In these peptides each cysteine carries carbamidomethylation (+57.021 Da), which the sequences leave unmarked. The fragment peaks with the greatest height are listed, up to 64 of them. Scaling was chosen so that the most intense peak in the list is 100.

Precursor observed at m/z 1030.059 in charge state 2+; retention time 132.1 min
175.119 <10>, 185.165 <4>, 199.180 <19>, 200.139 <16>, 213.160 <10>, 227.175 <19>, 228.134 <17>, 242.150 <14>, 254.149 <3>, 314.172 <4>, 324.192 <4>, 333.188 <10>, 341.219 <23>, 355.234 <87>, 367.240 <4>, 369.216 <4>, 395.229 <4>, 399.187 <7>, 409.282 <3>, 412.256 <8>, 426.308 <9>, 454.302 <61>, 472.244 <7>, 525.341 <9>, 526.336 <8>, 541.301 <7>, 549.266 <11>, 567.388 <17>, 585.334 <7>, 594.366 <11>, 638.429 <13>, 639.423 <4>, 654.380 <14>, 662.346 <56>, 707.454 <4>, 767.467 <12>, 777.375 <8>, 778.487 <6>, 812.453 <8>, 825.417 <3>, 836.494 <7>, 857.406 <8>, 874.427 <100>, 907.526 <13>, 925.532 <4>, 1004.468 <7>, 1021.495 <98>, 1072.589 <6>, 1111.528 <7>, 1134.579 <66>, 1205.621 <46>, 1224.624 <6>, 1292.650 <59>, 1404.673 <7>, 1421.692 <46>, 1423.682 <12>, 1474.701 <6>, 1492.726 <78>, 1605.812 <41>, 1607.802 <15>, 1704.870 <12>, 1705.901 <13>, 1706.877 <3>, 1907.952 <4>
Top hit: IIQVIAESAIFPDLSESAR (high)
Elemental formula: C92H151N23O30 | Theoretical neutral mass: 2058.0997 Da | Share of listed intensity explained: 84% | Neutral mass: 2058.103 Da
Assignments: 874.43 y8, 1021.50 y9, 355.23 b3, 1492.73 y14, 1134.58 y10, 454.30 b4, 1292.65 y12, 662.35 y6, 1421.69 y13, 1205.62 y11, 1605.81 y15, 341.22 int IQV, 227.18 b2, 199.18 a2, 228.13 int QV, 567.39 b5, 200.14 int QV-CO, 242.15 int IQ, 638.43 b6, 907.53 b9-H2O, 1704.87 y16, 767.47 b7, 549.27 y5, 333.19 y3, 175.12 y1, 213.16 int VI, 426.31 a4, 412.26 int QVIA, 857.41 y8-NH3, 777.38 y7, 1404.67 y13-NH3, 836.49 b8-H2O, 1004.47 y9-NH3, 314.17 int IAE, 185.17 int VI-CO, 925.53 b9

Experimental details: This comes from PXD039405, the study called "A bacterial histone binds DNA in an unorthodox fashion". Experimental condition: organism: Bdellovibrio bacteriovorus; material: cells; extract: whole cell extract; method: Q Exactive, HCD, 120 min gradient. Digested with trypsin. Fragmentation = HCD.